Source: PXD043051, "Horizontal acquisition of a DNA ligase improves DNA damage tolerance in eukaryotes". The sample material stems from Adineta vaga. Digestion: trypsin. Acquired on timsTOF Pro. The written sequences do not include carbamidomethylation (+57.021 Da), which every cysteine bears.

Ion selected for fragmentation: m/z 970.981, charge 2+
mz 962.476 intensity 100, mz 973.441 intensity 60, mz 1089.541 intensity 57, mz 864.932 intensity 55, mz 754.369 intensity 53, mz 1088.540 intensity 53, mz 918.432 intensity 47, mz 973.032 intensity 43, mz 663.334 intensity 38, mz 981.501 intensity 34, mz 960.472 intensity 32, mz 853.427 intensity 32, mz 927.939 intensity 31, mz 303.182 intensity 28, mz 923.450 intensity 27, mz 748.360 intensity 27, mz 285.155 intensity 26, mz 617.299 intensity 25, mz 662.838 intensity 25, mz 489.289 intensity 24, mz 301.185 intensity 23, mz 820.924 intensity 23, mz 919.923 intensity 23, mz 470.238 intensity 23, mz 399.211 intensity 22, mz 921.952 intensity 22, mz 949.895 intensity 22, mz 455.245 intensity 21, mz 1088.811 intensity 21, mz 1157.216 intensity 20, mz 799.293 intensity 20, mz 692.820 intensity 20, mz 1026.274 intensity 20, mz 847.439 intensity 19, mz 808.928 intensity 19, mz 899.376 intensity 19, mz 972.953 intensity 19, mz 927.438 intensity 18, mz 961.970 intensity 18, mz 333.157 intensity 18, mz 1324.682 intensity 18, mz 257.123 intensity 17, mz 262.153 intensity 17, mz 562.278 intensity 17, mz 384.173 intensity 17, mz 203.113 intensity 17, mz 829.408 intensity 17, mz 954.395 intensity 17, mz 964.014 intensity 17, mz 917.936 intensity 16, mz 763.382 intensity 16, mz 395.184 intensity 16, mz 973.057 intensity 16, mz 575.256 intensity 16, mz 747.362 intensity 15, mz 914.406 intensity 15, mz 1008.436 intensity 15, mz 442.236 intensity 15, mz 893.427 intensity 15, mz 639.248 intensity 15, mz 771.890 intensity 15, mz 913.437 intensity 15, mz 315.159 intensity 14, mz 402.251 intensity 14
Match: VNANAFHVQNVEESVQR
Confidence: almost certain, 99%
Modifications: none | Chemical formula: C82H129N27O28 | Calculated monoisotopic mass: 1939.9500 Da | Matched intensity: 44% | Bonds covered: 11 of 16 | Precursor neutral mass: 1939.947 Da | Residues the ladder does not order: V1-A3, N10-V11, Q16-R17
Ion assignments:
m/z 285.155: b3
m/z 303.182: y2
m/z 333.157: int(NAF)
m/z 402.251: y3
m/z 455.245: int(AFHV)
m/z 470.238: b5
m/z 489.289: y4
m/z 617.299: b6
m/z 662.838: y11++
m/z 663.334: y11++ isotope
m/z 747.362: y6
m/z 754.369: b7
m/z 763.382: y13-NH3++
m/z 771.890: y13++
m/z 829.408: y7-NH3
m/z 853.427: b8
m/z 960.472: y8
m/z 961.970: parent-H2O++
m/z 962.476: parent-NH3++
m/z 981.501: b9
m/z 1088.540: y9
m/z 1089.541: y9 isotope
m/z 1324.682: y11